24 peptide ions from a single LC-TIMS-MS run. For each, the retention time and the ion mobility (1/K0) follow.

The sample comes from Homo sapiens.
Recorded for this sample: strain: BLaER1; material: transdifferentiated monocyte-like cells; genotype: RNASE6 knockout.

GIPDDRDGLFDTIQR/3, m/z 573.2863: 58.3 min, 1/K0 0.793
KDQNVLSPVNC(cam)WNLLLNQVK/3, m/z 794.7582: 85.0 min, 1/K0 0.926
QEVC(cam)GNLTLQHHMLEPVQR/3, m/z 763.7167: 42.8 min, 1/K0 0.916
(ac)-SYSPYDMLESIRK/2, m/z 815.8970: 77.9 min, 1/K0 1.042
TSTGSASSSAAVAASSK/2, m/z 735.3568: 8.1 min, 1/K0 0.974
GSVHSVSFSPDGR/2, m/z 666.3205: 19.5 min, 1/K0 0.942
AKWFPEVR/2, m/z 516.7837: 36.3 min, 1/K0 0.846
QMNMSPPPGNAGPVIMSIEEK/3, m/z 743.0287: 71.2 min, 1/K0 0.891
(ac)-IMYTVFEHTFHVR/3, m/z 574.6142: 85.2 min, 1/K0 0.835
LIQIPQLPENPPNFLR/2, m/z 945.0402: 85.4 min, 1/K0 1.134
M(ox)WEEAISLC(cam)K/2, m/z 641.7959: 52.7 min, 1/K0 0.922
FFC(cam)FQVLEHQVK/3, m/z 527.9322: 69.1 min, 1/K0 0.814
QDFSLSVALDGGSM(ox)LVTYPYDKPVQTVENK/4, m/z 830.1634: 73.7 min, 1/K0 1.028
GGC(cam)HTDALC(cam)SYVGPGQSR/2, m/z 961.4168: 27.8 min, 1/K0 1.102
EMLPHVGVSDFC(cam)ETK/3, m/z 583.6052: 55.9 min, 1/K0 0.839
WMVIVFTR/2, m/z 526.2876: 76.8 min, 1/K0 0.853
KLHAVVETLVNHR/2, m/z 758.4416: 22.3 min, 1/K0 1.042
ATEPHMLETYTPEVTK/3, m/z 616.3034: 45.1 min, 1/K0 0.833
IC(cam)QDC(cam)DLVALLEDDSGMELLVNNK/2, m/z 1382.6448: 92.8 min, 1/K0 1.350
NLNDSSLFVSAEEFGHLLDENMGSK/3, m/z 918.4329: 91.0 min, 1/K0 0.982
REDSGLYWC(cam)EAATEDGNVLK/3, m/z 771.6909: 63.6 min, 1/K0 0.902
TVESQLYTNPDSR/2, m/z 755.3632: 28.4 min, 1/K0 0.977
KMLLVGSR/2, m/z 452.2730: 16.0 min, 1/K0 0.821
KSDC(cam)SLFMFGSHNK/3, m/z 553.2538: 36.2 min, 1/K0 0.835